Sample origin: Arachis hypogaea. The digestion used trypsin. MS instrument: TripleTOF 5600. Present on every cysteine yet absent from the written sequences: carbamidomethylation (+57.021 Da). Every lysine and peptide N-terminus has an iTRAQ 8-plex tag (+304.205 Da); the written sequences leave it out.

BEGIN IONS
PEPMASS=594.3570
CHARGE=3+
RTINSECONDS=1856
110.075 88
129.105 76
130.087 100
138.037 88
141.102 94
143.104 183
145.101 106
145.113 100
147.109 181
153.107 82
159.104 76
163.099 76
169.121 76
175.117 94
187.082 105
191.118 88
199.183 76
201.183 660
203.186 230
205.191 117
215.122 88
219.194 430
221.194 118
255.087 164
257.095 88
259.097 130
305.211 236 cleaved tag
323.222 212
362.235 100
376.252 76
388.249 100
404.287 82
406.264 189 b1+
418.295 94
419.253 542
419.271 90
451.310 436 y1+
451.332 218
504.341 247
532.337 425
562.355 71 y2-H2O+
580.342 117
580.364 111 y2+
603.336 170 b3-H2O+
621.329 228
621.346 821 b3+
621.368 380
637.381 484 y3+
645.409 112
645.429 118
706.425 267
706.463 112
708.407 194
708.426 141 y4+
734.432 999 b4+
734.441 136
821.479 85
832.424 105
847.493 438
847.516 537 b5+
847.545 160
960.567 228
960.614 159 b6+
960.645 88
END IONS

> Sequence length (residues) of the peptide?
The peptide has 11 residues.

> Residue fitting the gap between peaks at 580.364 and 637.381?
They sit 57.017 apart, and that matches glycine (G) (residue mass 57.021).

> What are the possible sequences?
TTNLLLLAGEK (very likely, 90%) / TTNLLILAGEK (long shot, 5%)

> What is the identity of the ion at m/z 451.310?
Assignment for m/z 451.310: y1+, i.e. the last residue (K), charge 1+.

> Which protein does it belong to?
aspartate kinase (Ahy_A06g029498, A0A445CTJ3), residues 131 to 141 (not unique: other genes encoding it, 2).